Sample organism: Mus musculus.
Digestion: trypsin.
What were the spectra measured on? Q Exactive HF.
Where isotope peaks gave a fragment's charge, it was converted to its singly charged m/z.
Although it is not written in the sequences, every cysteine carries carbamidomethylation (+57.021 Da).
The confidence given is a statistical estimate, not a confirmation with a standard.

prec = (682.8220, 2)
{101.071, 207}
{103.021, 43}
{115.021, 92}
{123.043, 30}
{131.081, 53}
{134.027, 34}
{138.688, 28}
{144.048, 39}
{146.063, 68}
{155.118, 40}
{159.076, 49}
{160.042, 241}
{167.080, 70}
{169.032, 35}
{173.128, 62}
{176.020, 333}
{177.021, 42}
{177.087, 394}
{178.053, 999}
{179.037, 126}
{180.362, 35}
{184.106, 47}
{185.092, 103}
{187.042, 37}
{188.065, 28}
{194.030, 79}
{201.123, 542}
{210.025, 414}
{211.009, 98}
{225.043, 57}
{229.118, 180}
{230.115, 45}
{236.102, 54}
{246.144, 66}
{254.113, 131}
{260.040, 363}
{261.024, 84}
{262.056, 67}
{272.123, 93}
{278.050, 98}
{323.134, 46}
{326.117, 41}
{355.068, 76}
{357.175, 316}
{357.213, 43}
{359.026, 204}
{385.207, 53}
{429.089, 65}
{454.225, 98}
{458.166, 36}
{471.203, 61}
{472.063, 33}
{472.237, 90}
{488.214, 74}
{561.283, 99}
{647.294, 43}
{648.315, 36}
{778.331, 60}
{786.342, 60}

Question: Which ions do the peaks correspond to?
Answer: Imm-Q at 101.071 | y2-18 at 159.076 | y2 at 177.087 | a2 at 201.123 | b2 at 229.118 | int. SPS-18 at 254.113 | int. SPS at 272.123 | b3 at 357.175 | int. PSSL at 385.207 | int. PSSLS at 472.237 | b4 at 488.214 | y6 at 561.283 | y7 at 648.315 | b7-18 at 786.342

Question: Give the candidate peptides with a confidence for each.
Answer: DIQMTQSPSSLSA [confident, 99%]

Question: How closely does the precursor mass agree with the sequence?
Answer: The computed m/z is 682.8217; the error is therefore +0.4 ppm.

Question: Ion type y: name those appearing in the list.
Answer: y2, y6 and y7.

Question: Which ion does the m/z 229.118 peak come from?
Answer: Ion: b2. m/z: 229.118. Corresponds to the first 2 residues (DI), charge 1+.